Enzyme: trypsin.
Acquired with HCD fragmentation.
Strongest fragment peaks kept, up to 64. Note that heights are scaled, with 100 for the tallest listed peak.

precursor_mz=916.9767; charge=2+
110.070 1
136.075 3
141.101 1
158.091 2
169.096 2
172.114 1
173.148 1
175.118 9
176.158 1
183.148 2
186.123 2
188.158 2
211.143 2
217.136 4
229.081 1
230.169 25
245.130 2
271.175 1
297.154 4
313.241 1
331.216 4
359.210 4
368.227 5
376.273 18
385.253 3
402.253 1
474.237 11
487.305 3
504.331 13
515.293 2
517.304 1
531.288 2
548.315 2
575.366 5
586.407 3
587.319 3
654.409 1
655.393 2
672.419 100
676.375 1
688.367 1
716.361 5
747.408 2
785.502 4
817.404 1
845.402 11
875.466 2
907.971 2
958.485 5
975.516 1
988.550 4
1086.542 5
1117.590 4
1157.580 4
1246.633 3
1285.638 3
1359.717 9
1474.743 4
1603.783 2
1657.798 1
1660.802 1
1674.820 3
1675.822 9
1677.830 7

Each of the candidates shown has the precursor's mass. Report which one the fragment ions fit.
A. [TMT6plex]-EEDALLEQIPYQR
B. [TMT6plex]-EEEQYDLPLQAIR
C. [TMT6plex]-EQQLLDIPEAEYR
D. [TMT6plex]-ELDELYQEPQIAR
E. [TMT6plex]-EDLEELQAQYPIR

Answer: E
b and y ions matched to peaks: 5 for A, 4 for B, 3 for C, 8 for D and 20 for E.

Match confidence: near certain, 99%
Ion assignments: immonium Y (136.075), y1-NH3 (158.091), y1 (175.118), tag ion (230.169), y2-NH3 (271.175), a1 (331.216), b1 (359.210), y3-NH3 (368.227), y3 (385.253), b2 (474.237), y4-NH3 (531.288), y4 (548.315), b3 (587.319), y5 (676.375), a4 (688.367), b4 (716.361), y6 (747.408), a5 (817.404), b5 (845.402), y7 (875.466), precursor-H2O^2 (907.971), b6 (958.485), y8 (988.550), b7 (1086.542), y9 (1117.590), b8 (1157.580), y10 (1246.633), b9 (1285.638), y11 (1359.717), y12 (1474.743)